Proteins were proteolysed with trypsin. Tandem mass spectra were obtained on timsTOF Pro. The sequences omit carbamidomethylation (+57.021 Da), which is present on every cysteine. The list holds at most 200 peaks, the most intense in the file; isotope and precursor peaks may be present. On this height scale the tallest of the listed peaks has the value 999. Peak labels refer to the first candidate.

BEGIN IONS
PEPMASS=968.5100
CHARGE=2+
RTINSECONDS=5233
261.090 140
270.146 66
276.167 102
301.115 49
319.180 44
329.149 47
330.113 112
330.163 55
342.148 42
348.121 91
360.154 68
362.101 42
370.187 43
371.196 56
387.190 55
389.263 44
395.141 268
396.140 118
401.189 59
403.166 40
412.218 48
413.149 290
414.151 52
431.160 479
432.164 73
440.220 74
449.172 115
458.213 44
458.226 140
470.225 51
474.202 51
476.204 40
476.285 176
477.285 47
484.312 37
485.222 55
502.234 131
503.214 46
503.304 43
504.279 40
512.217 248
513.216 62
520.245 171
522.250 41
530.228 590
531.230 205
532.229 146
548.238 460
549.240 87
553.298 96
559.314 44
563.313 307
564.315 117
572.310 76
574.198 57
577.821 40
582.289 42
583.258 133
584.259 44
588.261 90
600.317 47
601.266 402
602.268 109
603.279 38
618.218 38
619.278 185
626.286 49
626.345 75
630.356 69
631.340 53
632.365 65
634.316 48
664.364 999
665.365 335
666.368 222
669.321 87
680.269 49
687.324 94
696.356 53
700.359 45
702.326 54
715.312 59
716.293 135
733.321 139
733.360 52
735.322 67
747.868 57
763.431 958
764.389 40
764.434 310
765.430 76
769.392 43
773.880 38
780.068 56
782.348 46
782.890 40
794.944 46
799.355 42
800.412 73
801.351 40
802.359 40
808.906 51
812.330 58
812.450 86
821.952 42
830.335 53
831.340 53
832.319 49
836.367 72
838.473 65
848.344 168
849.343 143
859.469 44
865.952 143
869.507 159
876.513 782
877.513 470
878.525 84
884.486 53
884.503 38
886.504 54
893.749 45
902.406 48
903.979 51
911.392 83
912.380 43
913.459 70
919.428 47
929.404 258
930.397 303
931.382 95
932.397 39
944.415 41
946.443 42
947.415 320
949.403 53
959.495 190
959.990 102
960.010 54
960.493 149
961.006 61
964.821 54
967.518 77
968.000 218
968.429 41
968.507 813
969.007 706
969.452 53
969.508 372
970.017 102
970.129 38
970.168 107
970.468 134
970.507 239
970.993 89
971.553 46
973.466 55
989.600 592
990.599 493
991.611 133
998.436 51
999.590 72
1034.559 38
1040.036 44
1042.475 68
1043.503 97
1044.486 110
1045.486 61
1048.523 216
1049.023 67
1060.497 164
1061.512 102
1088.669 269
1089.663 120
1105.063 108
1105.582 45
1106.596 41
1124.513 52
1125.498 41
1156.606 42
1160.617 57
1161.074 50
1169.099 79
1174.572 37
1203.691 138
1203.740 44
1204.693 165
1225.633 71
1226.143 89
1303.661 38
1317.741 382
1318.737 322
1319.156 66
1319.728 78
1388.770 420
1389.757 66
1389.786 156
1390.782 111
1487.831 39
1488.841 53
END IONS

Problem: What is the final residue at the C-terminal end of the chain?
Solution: Arginine, written R.

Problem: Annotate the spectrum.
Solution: 261.090 = b2, 276.167 = y2, 301.115 = int(AND), 330.113 = b3-H2O, 348.121 = b3, 431.160 = b4-H2O, 432.164 = b4-H2O iso1, 449.172 = b4, 476.285 = y4, 477.285 = y4 iso1, 520.245 = a5, 530.228 = b5-H2O, 531.230 = b5-H2O iso1, 532.229 = b5-H2O iso2, 548.238 = b5, 549.240 = b5 iso1, 563.313 = y5, 564.315 = y5 iso1, 601.266 = b6-H2O, 602.268 = b6-H2O iso1, 619.278 = b6, 664.364 = y6, 665.365 = y6 iso1, 666.368 = y6 iso2, 715.312 = b7-H2O, 716.293 = b7-NH3, 733.321 = b7, 763.431 = y7, 764.434 = y7 iso1, 794.944 = y15 2+, 830.335 = b8-H2O, 831.340 = b8-H2O iso1, 838.473 = y16 2+, 848.344 = b8, 849.343 = b8 iso1, 876.513 = y8, 877.513 = y8 iso1, 903.979 = y17 2+, 929.404 = b9-H2O, 930.397 = b9-NH3, 947.415 = b9, 959.495 = prec-H2O 2+, 959.990 = prec-H2O 2+ iso1, 960.493 = prec-H2O 2+ iso2, 968.507 = prec 2+, 969.007 = prec 2+ iso1, 969.508 = prec 2+ iso2, 970.017 = prec 2+ iso3, 989.600 = y9, 990.599 = y9 iso1, 991.611 = y9 iso2, 1042.475 = b10-H2O, 1060.497 = b10, 1088.669 = y10, 1089.663 = y10 iso1, 1203.691 = y11, 1204.693 = y11 iso1, 1317.741 = y12, 1318.737 = y12 iso1, 1388.770 = y13, 1487.831 = y14, 1488.841 = y14 iso1

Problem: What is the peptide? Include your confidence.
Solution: EMSTVANDVIIVTSSLTR - 99%